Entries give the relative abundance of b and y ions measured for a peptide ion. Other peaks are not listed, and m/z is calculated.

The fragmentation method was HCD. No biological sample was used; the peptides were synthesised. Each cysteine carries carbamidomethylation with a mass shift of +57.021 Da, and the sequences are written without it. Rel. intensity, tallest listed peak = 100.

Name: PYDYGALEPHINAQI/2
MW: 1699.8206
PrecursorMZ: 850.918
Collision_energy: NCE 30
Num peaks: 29
132.102 2 y1
260.160 9 y2
261.123 29 b2
331.198 3 y3
376.150 100 b3
445.241 2 y4
539.214 14 b4
558.325 2 y5
572.259 11 b10(2+)
596.235 8 b5
628.801 4 b11(2+)
667.272 17 b6
685.822 10 b12(2+)
695.383 10 y6
721.341 11 b13(2+)
780.356 10 b7
792.436 68 y7
909.399 15 b8
921.479 13 y8
1006.452 2 b9
1034.563 15 y9
1105.600 8 y10
1143.510 8 b10
1162.621 24 y11
1256.595 6 b11
1325.685 12 y12
1370.638 3 b12
1440.712 17 y13
1603.775 4 y14

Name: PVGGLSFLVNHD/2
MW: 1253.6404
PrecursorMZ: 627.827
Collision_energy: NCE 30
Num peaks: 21
134.045 2 y1
197.128 51 b2
254.150 15 b3
271.104 25 y2
311.171 18 b4
385.147 33 y3
424.255 12 b5
484.215 18 y4
511.287 5 b6
561.309 4 b11(2+)
579.301 2 y11(2+)
597.299 13 y5
658.356 4 b7
744.367 12 y6
771.440 7 b8
831.400 31 y7
870.508 3 b9
944.484 7 y8
1001.505 9 y9
1058.526 100 y10
1157.595 22 y11

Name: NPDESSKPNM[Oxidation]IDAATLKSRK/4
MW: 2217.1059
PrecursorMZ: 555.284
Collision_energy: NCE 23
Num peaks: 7
212.103 33 b2
487.601 33 y13(3+)
559.310 83 y15(3+)
588.321 83 y16(3+)
631.335 50 y17(3+)
669.677 100 y18(3+)
730.898 17 y13(2+)

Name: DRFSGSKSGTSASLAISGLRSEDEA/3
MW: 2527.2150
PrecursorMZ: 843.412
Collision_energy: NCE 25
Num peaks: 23
272.135 5 b2
506.236 6 b4
563.257 5 b5
591.281 17 b12(2+)
634.797 19 b13(2+)
650.289 15 b6
691.339 44 b14(2+)
706.300 13 y6
726.857 77 b15(2+)
778.384 11 b7
783.400 68 b16(2+)
819.384 16 y7
826.916 32 b17(2+)
876.406 51 y8
911.968 11 b19(2+)
963.438 100 y9
990.019 7 b20(2+)
1076.522 54 y10
1098.056 10 b22(2+)
1147.559 49 y11
1155.570 12 b23(2+)
1260.643 11 y12
1347.675 10 y13

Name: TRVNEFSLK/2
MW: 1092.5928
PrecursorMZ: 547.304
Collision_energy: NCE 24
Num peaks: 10
147.113 49 y1
260.197 19 y2
347.229 17 y3
417.709 9 b7(2+)
494.297 39 y4
600.310 40 b5
747.378 15 b6
834.410 53 b7
836.451 13 y7
947.495 100 b8

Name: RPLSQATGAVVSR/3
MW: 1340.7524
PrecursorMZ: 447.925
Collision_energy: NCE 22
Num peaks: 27
175.119 3 y1
230.648 11 y4(2+)
254.161 4 b2
262.151 13 y2
266.166 3 y5(2+)
291.672 6 b5(2+)
294.677 4 y6(2+)
327.190 23 b6(2+)
345.201 16 y7(2+)
361.219 58 y3
367.245 7 b3
377.714 32 b7(2+)
406.225 12 b8(2+)
441.743 18 b9(2+)
454.277 5 b4
460.288 51 y4
491.277 5 b10(2+)
531.325 26 y5
582.336 35 b5
588.346 100 y6
653.373 48 b6
689.394 35 y7
754.421 11 b7
760.431 10 y8
811.442 17 b8
882.479 19 b9
981.548 3 b10

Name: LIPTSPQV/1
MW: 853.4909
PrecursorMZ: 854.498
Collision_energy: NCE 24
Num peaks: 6
343.198 37 y3
430.230 7 y4
512.308 6 b5
628.330 100 y6
737.419 3 b7
741.414 1 y7

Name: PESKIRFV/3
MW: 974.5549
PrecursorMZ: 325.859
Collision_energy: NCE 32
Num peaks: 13
118.086 10 y1
221.618 2 b4(2+)
227.103 35 b2
265.155 10 y2
314.135 15 b3
331.721 4 y5(2+)
356.211 5 b6(2+)
375.237 11 y6(2+)
421.256 81 y3
442.230 2 b4
534.340 100 y4
662.435 18 y5
749.467 11 y6

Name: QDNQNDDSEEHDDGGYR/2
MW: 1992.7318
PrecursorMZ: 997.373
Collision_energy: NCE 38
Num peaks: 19
175.119 15 y1
244.093 9 b2
338.182 5 y2
358.136 19 b3
395.204 5 y3
452.225 100 y4
486.194 2 b4
567.252 49 y5
582.731 7 y10(2+)
640.245 4 y11(2+)
682.279 35 y6
754.780 1 y13(2+)
819.338 45 y7
948.381 25 y8
1077.423 10 y9
1164.455 26 y10
1279.482 16 y11
1394.509 8 y12
1508.552 7 y13

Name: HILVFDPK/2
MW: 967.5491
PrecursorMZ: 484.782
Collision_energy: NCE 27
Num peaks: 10
147.113 39 y1
244.166 100 y2
251.150 29 b2
305.689 7 b5(2+)
364.234 7 b3
463.303 7 b4
610.371 1 b5
718.413 8 y6
725.398 23 b6
831.497 2 y7

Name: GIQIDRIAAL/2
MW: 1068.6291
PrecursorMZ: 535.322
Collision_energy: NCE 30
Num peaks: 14
132.102 29 y1
171.113 25 b2
203.139 44 y2
299.171 40 b3
434.256 9 b8(2+)
450.269 13 y8(2+)
543.361 10 y5
658.388 51 y6
683.383 14 b6
771.472 100 y7
796.468 19 b7
867.505 53 b8
899.531 59 y8
938.542 18 b9

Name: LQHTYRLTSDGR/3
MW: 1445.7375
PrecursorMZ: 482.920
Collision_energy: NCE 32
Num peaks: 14
175.119 3 y1
232.140 56 y2
242.150 8 b2
347.167 1 y3
379.209 4 b3
400.214 1 b6(2+)
402.720 2 y7(2+)
434.199 4 y4
484.251 11 y8(2+)
534.775 46 y9(2+)
603.305 100 y10(2+)
608.309 2 b10(2+)
648.331 7 y6
667.334 20 y11(2+)

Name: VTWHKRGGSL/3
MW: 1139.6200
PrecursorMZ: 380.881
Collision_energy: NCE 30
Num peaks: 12
110.071 20 imm. H
132.102 8 y1
201.123 9 b2
219.134 3 y2
377.720 100 y7(2+)
461.754 6 b8(2+)
470.759 48 y8(2+)
489.278 14 y5
505.270 8 b9(2+)
521.283 99 y9(2+)
617.373 44 y6
754.432 59 y7

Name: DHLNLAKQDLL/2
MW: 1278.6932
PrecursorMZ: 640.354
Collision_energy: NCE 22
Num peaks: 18
132.102 9 y1
245.186 10 y2
253.093 15 b2
366.177 11 b3
480.220 6 b4
488.271 3 y4
518.265 24 b9(2+)
574.807 100 b10(2+)
582.840 9 y10(2+)
593.304 11 b5
616.366 5 y5
664.341 14 b6
687.404 10 y6
792.436 4 b7
800.488 5 y7
914.531 14 y8
1027.615 13 y9
1035.522 8 b9